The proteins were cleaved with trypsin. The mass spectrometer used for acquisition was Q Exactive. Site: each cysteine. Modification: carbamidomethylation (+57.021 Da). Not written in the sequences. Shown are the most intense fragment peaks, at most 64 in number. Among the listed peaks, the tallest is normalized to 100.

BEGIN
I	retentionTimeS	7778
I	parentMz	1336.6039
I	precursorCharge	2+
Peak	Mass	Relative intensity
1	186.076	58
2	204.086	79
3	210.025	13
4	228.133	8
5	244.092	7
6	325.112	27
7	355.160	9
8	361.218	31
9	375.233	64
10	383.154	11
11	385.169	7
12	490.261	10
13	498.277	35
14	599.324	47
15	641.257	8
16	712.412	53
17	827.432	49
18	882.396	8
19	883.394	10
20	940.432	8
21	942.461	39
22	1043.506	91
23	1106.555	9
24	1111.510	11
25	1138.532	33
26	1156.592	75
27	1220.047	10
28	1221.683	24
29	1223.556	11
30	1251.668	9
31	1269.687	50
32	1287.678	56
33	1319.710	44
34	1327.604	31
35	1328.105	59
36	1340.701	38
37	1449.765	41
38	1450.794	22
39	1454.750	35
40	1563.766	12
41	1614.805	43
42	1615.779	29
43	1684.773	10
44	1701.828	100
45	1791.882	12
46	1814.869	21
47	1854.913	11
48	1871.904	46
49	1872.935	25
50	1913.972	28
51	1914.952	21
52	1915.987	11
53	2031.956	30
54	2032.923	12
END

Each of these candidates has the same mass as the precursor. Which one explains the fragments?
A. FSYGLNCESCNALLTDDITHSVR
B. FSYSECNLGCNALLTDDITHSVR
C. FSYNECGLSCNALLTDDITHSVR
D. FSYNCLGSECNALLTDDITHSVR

Select C (FSYNECGLSCNALLTDDITHSVR). Matched b and y ions stand at 13 for A, 12 for B, 16 for C and 12 for D.

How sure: 99%
Assigned peaks:
244.092 int NE
361.218 y3
498.277 y4
599.324 y5
641.257 b5
712.412 y6
827.432 y7
942.461 y8
1043.506 y9
1156.592 y10
1251.668 y11-H2O
1269.687 y11
1327.604 parent-H2O 2+
1328.105 parent-NH3 2+
1340.701 y12
1454.750 y13
1614.805 y14
1684.773 y15-NH3
1701.828 y15
1854.913 y17-NH3
1871.904 y17
2031.956 y18